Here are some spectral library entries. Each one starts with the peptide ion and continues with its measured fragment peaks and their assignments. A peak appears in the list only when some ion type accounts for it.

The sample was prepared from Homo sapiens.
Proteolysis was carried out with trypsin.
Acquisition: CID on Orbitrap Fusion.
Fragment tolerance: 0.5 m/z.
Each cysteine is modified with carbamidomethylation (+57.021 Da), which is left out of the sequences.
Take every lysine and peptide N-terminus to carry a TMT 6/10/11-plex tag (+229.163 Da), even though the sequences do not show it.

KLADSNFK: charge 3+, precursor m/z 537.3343
```text
(351.01 9.4) (b2++)
(376.31 45.4) (y1+)
(377.27 9.4) (y1+ iso1)
(386.48 15.6) (b3++)
(443.82 97.6) (b4++)
(487.45 19.2) (b5++)
(523.18 100.0) (y2+)
(531.49 54.0) (parent-H2O+++)
(617.74 10.9) (b7++)
(724.35 38.7) (y4+)
```
Probability: 95%

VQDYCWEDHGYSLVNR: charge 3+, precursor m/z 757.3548
```text
(329.34 5.8) (b1+)
(376.34 8.1) (y6++)
(473.52 30.3) (y8++)
(501.35 5.9) (y4+)
(531.03 10.9) (y9++)
(572.43 49.5) (b3+)
(573.57 11.8) (b3+ iso1)
(588.38 27.6) (y5+)
(688.62 13.8) (y11++)
(731.98 29.0) (b9++)
(735.36 21.4) (b4+)
(751.31 9.8) (y6+)
(760.39 6.9) (b10++)
(808.72 100.0) (y7+)
(850.09 51.4) (y13++)
(867.39 8.7) (a5+)
(895.50 32.9) (b5+)
(945.27 21.4) (y8+)
(946.40 9.3) (y8+ iso1)
(991.82 7.8) (b14++)
(1325.41 29.5) (b8+)
(1326.50 15.4) (b8+ iso1)
```
Probability: 99%

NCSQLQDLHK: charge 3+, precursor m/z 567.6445
```text
(257.39 34.4) (y2++)
(314.04 35.5) (y3++)
(376.32 95.1) (y1+)
(377.34 12.6) (y1+ iso1)
(504.34 25.2) (b2+)
(513.23 100.0) (y2+)
(514.39 15.0) (y2+ iso1)
(538.12 17.8) (b7++)
(555.88 36.9) (y7++)
(561.78 40.0) (parent-H2O+++)
(591.30 10.0) (b3+)
(626.38 15.1) (y3+)
(663.39 28.7) (b9++)
(719.25 47.1) (b4+)
(720.36 10.3) (b4+ iso1)
(741.30 29.5) (y4+)
(832.25 27.5) (b5+)
```
Probability: 99%

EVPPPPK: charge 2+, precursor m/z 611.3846
```text
(331.30 9.1) (a1+)
(359.29 49.9) (b1+)
(360.42 3.4) (b1+ iso1)
(376.41 18.9) (y1+)
(377.42 4.7) (y1+ iso1)
(382.91 15.6) (y5++)
(430.37 22.0) (a2+)
(458.35 93.8) (b2+)
(459.36 11.9) (b2+ iso1)
(473.37 8.0) (y2+)
(555.35 9.9) (b3+)
(556.43 2.5) (b3+ iso1)
(570.39 41.3) (y3+)
(571.43 6.1) (y3+ iso1)
(602.69 13.3) (parent-H2O++)
(667.38 24.2) (y4+)
(668.52 3.3) (y4+ iso1)
(764.36 100.0) (y5+)
(765.53 15.1) (y5+ iso1)
(863.40 8.4) (y6+)
(864.42 2.8) (y6+ iso1)
```
Probability: 99%

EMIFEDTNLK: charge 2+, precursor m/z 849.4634
```text
(331.32 10.1) (a1+)
(359.33 29.2) (b1+)
(376.45 21.5) (y1+)
(489.42 13.7) (y2+)
(490.35 47.6) (b2+)
(491.36 4.8) (b2+ iso1)
(575.49 13.7) (a3+)
(603.54 58.6) (y3+ or b3+)
(686.44 3.1) (y4-H2O+)
(704.74 99.7) (y4+)
(722.41 5.6) (a4+)
(750.38 20.3) (b4+)
(751.53 3.6) (b4+ iso1)
(819.65 35.9) (y5+)
(840.66 20.0) (parent-H2O++)
(879.49 27.3) (b5+)
(948.51 28.8) (y6+)
(976.47 2.7) (b6-H2O+)
(994.46 100.0) (b6+)
(1095.55 84.4) (y7+ or b7+)
(1208.43 23.6) (y8+)
(1209.30 19.9) (y8+ iso1)
(1321.72 2.7) (y9-H2O+)
(1322.55 19.4) (b9+)
(1323.51 6.0) (b9+ iso1)
(1339.60 25.5) (y9+)
(1340.76 14.7) (y9+ iso1)
```
Probability: 99%